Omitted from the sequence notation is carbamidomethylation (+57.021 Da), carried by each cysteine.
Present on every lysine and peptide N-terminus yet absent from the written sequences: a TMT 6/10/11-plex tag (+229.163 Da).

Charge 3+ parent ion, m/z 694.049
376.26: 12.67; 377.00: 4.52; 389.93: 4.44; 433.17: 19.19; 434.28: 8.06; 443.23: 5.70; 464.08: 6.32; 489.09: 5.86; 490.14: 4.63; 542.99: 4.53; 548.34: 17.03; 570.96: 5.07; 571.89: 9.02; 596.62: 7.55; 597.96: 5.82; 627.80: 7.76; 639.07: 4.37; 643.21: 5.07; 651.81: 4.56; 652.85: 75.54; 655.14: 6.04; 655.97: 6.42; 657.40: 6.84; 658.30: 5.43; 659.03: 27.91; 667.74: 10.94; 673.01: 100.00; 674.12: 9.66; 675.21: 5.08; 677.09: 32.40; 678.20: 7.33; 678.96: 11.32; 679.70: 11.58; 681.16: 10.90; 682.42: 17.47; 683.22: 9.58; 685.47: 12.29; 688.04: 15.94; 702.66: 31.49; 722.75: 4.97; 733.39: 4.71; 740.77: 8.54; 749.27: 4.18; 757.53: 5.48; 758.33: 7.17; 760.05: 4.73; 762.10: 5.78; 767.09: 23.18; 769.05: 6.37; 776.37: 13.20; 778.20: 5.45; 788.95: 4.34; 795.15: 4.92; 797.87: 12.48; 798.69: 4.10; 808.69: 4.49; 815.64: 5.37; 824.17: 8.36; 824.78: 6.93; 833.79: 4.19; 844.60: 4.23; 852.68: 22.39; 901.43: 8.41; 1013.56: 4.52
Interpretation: TLVDNIQQYVEDGK (confidence 99%)
Formula: C86[13C]8H152N20[15N]2O30 | Calculated monoisotopic mass: 2079.1254 Da | Matched intensity: 35% | Bonds covered: 6 of 13 | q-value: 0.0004 | Species: Mus musculus | Stretches of unproven order: T1-Q7, Q8-Y9
Ions assigned: 652.85 b(9)^2+, 677.09 y(4), 702.66 b(10)^2+, 767.09 b(11)^2+, 433.17 y(2), 548.34 y(3), 688.04 prec-H2O^3+, 776.37 y(5), 376.26 y(1), 824.17 b(12)^2+, 678.20 y(4) M+1, 1013.56 b(7)

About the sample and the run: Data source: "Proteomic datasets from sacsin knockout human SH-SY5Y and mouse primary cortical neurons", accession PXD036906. The analysed material came from Mus musculus. Protease: trypsin. Fragmentation was carried out by CID. Expect fragment mass errors of up to 0.5 m/z.